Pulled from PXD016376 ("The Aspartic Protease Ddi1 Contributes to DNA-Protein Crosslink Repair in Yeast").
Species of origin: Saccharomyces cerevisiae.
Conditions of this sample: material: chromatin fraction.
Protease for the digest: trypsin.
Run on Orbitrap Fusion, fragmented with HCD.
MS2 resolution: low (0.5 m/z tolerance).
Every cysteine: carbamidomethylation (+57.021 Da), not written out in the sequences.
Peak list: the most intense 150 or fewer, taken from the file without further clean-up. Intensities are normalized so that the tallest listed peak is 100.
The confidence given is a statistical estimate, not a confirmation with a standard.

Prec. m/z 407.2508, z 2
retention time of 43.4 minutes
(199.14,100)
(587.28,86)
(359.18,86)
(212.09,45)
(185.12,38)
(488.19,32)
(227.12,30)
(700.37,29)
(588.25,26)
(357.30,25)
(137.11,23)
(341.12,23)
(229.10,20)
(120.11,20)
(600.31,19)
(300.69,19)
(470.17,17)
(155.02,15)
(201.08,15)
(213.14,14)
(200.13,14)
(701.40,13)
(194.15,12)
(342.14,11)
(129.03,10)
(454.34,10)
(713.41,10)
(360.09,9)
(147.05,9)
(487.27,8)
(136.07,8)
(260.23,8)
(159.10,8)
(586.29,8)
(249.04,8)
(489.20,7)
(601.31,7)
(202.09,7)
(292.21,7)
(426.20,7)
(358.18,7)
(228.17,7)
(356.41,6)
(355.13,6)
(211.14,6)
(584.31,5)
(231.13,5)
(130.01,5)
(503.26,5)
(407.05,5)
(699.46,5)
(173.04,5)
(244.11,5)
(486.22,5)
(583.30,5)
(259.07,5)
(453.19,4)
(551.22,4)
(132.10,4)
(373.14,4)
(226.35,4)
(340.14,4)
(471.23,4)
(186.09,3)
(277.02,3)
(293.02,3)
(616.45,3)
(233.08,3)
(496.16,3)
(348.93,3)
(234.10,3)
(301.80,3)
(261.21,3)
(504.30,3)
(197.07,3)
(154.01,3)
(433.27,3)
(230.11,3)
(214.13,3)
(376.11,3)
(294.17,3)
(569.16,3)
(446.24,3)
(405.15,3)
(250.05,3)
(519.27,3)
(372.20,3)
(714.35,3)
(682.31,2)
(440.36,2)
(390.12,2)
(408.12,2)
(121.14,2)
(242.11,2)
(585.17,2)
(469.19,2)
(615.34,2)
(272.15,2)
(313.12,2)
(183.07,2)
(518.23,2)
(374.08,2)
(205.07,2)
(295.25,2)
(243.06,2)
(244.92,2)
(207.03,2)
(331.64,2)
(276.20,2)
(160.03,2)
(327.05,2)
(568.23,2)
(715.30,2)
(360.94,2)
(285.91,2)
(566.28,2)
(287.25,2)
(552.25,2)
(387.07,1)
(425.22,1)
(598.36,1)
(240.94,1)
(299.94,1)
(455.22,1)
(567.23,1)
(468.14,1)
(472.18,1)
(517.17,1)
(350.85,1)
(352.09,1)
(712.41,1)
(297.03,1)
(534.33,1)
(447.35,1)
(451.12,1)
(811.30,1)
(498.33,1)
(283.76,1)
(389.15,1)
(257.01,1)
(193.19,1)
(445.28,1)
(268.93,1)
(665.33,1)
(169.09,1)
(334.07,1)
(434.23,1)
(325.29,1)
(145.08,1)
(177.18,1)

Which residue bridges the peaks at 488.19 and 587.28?
Observed 99.09, residue mass 99.07, matched to valine (V).

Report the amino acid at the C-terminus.
Lysine, symbol K.

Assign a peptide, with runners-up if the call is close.
LLVEFGK[+8.0142]
Confidence: almost certain, 99%

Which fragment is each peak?
155.02 = y1 | 212.09 = y2 | 359.18 = y3 | 488.19 = y4 | 587.28 = y5 | 700.37 = y6 | 227.12 = b2 | 137.11 = y1-H2O | 194.15 = y2-H2O | 341.12 = y3-H2O | 470.17 = y4-H2O | 682.31 = y6-H2O | 584.31 = b5-H2O | 199.14 = a2 | 120.11 = F immonium | 360.09 = y3 M+1 | 489.20 = y4 M+1 | 585.17 = b5-H2O M+1 | 588.25 = y5 M+1 | 701.40 = y6 M+1

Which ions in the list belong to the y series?
y1, y2, y3, y4, y5 and y6.

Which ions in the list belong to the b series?
b2.

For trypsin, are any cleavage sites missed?
There are none.

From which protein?
Transaldolase (TAL1, P15019), residues 89 to 95.